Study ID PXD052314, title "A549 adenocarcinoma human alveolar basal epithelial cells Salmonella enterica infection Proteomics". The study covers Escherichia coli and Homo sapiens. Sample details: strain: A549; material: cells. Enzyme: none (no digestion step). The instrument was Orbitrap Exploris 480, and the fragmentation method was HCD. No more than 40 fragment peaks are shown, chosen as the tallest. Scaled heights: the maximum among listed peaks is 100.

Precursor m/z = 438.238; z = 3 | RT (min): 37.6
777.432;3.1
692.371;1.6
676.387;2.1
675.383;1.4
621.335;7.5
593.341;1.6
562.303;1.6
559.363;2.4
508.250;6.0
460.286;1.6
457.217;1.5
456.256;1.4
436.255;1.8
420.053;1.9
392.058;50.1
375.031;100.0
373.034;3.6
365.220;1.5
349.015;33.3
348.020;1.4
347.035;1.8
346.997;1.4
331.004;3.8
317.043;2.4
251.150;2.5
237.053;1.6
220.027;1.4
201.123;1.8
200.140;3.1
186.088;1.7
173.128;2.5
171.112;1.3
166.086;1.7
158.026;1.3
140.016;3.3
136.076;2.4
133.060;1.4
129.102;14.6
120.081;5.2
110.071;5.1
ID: LHGEALAGQAKAF
Match confidence: 90%
Chemical formula: C59H93N17O17; Intensity explained: 12%; Bonds covered: 7 of 12; Protein match: Adenylyltransferase and sulfurtransferase MOCS3 (MOCS3, O95396); Precursor neutral mass: 1311.692 Da; Stretches of unproven order: L1-H2, G3-A5, G8-Q9, K11-A12
Fragment ions:
b6	621.335
b5	508.250
F immonium	120.081
H immonium	110.071
b2	251.150
y4	436.255
y1	166.086
a6	593.341
b7	692.371
y3	365.220